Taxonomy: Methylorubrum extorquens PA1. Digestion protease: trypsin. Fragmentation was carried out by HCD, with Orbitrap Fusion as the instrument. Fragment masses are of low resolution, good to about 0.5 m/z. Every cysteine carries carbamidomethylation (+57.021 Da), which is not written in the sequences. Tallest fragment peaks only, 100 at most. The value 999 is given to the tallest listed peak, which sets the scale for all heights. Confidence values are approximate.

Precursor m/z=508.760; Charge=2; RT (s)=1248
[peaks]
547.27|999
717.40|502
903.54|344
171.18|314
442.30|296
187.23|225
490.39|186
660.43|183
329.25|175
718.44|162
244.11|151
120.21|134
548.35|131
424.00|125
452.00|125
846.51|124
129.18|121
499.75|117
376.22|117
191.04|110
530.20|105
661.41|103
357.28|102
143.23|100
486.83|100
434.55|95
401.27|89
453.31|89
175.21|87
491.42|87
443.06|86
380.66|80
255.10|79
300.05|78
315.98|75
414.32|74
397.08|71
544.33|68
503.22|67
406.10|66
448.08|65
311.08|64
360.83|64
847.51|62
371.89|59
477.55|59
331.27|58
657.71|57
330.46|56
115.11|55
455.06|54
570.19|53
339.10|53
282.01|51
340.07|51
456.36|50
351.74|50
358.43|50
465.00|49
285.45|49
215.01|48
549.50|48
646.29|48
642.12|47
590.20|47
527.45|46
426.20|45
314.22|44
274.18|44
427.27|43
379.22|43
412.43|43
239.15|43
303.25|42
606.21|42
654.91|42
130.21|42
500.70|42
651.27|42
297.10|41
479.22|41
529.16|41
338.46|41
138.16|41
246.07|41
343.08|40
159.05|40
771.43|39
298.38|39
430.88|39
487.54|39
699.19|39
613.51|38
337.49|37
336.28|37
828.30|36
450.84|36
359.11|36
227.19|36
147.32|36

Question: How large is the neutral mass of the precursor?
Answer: M = (m/z − 1.00728) × 2 = 1015.505 Da.

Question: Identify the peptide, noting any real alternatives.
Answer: LGEGLGNSNR - 0.99

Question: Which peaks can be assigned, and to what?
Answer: 143.23 = a2, 171.18 = b2, 175.21 = y1, 329.25 = a4, 357.28 = b4, 376.22 = y3, 424.00 = y8 2+, 442.30 = a5, 490.39 = y4, 499.75 = prec-H2O 2+, 527.45 = b6, 547.27 = y5, 548.35 = y5 isotope, 660.43 = y6, 661.41 = y6 isotope, 717.40 = y7, 718.44 = y7 isotope, 846.51 = y8, 847.51 = y8 isotope, 903.54 = y9

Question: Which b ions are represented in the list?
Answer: b2, b4 and b6.

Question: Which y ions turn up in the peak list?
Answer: y1, y3, y4, y5, y6, y7, y8 and y9.

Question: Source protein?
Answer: Exopolyphosphatase (BK022_11300, A0A1S1P5P8), residues 85 to 94.